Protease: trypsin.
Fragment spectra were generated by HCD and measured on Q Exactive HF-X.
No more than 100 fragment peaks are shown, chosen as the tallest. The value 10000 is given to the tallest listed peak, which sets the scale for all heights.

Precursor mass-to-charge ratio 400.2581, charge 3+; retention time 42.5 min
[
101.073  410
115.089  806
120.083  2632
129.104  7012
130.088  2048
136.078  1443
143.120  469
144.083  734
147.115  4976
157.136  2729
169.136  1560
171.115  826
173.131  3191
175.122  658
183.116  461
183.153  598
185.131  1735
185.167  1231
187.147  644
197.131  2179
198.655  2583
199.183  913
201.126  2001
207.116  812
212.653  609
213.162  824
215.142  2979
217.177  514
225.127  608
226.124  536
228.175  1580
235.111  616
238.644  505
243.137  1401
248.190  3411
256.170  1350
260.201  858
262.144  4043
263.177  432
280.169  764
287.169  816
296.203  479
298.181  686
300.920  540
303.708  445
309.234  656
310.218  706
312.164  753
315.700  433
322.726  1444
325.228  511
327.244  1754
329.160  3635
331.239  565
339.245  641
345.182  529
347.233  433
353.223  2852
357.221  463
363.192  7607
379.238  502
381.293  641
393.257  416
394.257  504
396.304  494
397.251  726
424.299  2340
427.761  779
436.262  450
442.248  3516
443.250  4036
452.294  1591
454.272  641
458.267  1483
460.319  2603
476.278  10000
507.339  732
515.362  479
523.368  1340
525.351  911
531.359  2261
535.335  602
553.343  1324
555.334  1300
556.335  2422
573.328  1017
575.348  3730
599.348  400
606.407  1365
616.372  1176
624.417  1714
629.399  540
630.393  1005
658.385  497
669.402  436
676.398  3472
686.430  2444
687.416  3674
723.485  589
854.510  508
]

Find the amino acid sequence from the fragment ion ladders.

Precursor at m/z 400.2581 and 3+, hence neutral mass 1197.752 Da.

From the C-terminus, the y series, with water plus one proton (19.018) as its origin:
y1 147.115: +128.097 = K
y2 262.144: +115.029 = D
y3 363.192: +101.048 = T
y4 476.278: +113.086 = L/I
y5 575.348: +99.070 = V
y6 676.398: +101.050 = T
The last y ion falls 522.36 short of MH+, which corresponds to an unassigned stretch

With a proton (1.007) as the starting point, the b ladder from the N-terminus reads:
b2 228.175: +227.168 = a gap that may be K + V (this step gives no order)
b3 327.244: +99.069 = V
b4 424.299: +97.055 = P
b5 523.368: +99.069 = V
b6 624.417: +101.049 = T
b7 723.485: +99.068 = V

That gives (227.168 Da)VPVTVLTDK; these steps do not settle the rest. L is written for L/I.

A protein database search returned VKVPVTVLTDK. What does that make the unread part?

- VK: calculated 227.163, observed 227.168
The whole peptide comes to 1197.733 Da, against 1197.752 measured.

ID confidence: 0.99
Peak labels: 129.10 (y1-H2O+); 130.09 (y1-NH3+); 147.12 (y1+); 212.65 (b4++); 228.18 (b2+); 238.64 (y4++); 262.14 (y2+); 280.17 (PVT-H2O internal); 296.20 (VPV internal); 298.18 (PVT internal); 303.71 (b6-H2O++); 309.23 (b3-H2O+); 310.22 (b3-NH3+); 325.23 (KVP internal); 327.24 (b3+); 345.18 (y3-H2O+); 363.19 (y3+); 394.26 (prec-H2O+++); 396.30 (a4+); 397.25 (VPVT internal); 424.30 (b4+); 427.76 (y8-H2O++); 458.27 (y4-H2O+); 476.28 (y4+); 523.37 (b5+); 575.35 (y5+); 606.41 (b6-H2O+); 624.42 (b6+); 658.39 (y6-H2O+); 676.40 (y6+); 723.49 (b7+); 854.51 (y8-H2O+)